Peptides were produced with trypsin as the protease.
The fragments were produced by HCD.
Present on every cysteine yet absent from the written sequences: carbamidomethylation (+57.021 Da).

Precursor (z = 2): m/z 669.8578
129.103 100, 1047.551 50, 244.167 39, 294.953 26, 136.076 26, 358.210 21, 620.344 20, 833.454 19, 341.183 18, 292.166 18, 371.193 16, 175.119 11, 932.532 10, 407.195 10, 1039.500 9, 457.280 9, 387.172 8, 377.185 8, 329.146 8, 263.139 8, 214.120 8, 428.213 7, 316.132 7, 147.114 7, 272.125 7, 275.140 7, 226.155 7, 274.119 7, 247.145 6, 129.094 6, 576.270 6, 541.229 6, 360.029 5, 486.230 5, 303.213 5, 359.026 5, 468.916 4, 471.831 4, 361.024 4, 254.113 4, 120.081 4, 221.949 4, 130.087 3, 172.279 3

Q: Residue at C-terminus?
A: Lysine (K)

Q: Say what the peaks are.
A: y_1+ 147.114, y_2+ 244.167, y_3+ 358.210, y_4+ 457.280, y_5+ 620.344, y_7+ 833.454, y_8+ 932.532, y_9+ 1047.551, b_2+ 292.166, b_3+ 407.195, y_1-H2O+ 129.103, y_1-NH3+ 130.087, y_2-H2O+ 226.155, y_3-NH3+ 341.183, b_2-NH3+ 275.140, int(VN) 214.120, int(VY) 263.139, int(DVN) 329.146, int(NVY) 377.185, int(DVNV) 428.213, imm Y 136.076

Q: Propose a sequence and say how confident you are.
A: YKDVNVYVNPK
Estimated probability: 0.99

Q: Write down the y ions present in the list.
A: y1, y2, y3, y4, y5, y7, y8 and y9.

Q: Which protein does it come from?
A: Protein inturned (INTU, Q9ULD6), residues 158 to 168.

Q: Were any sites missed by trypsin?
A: 1: after K2.